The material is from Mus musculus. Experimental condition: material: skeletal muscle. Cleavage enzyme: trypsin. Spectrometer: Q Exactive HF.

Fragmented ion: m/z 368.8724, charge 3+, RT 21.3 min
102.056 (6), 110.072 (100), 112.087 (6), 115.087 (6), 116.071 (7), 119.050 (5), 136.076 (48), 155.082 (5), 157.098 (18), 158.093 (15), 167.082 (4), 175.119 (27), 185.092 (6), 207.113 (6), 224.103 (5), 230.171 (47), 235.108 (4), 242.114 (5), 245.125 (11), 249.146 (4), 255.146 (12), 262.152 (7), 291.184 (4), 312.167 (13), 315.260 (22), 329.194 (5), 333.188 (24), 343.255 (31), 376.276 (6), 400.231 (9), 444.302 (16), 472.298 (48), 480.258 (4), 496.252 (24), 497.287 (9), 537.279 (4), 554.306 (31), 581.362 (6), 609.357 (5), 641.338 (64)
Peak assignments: 175.12 (y1+ +R), 262.15 (y2+ +S), 333.19 (y3+ +A), 496.25 (y4+ +Y), 343.26 (b1+ +(tmt)-I), 472.30 (b2+ +E), 609.36 (b3+ +H), 158.09 (y1-NH3+), 245.13 (y2-NH3+), 315.26 (a1+), 444.30 (a2+), 581.36 (a3+), 207.11 (internal YA-CO), 235.11 (internal YA), 102.06 (imm. E), 110.07 (imm. H), 112.09 (imm. R-NH3), 136.08 (imm. Y), 230.17 (whole tag)
Peptide call: (tmt)-IEHYASR, probability 0.99
PTMs: a TMT 6/10/11-plex tag on the N-terminus; Share of listed intensity explained: 67%; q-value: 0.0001; Protein: Dystrophin (Dmd, P11531); Observed mass: 1103.595 Da